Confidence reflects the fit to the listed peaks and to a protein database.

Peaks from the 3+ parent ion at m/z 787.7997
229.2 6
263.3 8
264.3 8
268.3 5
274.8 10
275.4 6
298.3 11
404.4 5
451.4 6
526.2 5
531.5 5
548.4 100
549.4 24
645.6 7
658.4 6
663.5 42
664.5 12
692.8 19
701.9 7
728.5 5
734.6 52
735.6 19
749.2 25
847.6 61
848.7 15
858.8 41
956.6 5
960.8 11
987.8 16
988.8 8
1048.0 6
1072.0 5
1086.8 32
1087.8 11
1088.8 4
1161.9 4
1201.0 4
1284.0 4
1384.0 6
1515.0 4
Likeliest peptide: (+304.21)-LLDLVEVNNSILADPK(+304.21) - secure
Matched intensity: 84%
Bonds covered: 10 of 15
Protein match: Methionyl-tRNA formyltransferase, mitochondrial (Mtfmt, Q5I0C5)
Location: 280-295
Neutral mass: 2360.377 Da
Residues whose order the peaks leave open: L1-D3, L4-E6, N9-S10
Peak labels:
y2 2+	274.8
y1	451.4
y2	548.4
y2 isotope	549.4
y3-H2O	645.6
y3	663.5
y3 isotope	664.5
b10-H2O 2+	692.8
y4	734.6
y4 isotope	735.6
b11-H2O 2+	749.2
y5	847.6
y5 isotope	848.7
y13 2+	858.8
y6	960.8
b6	987.8
b6 isotope	988.8
b7	1086.8
b7 isotope	1087.8
y8	1161.9
b8	1201.0
b10-H2O	1384.0
b11	1515.0

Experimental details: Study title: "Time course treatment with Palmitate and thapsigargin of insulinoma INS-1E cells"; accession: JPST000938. Sample source (organism): Rattus rattus. Conditions of this sample: material: INS-1E insulinoma cells; strain: INS-1E. Proteolysis was carried out with trypsin. The instrument was LTQ Orbitrap Velos, and the fragmentation method was CID. MS2 resolution: low (0.5 m/z tolerance).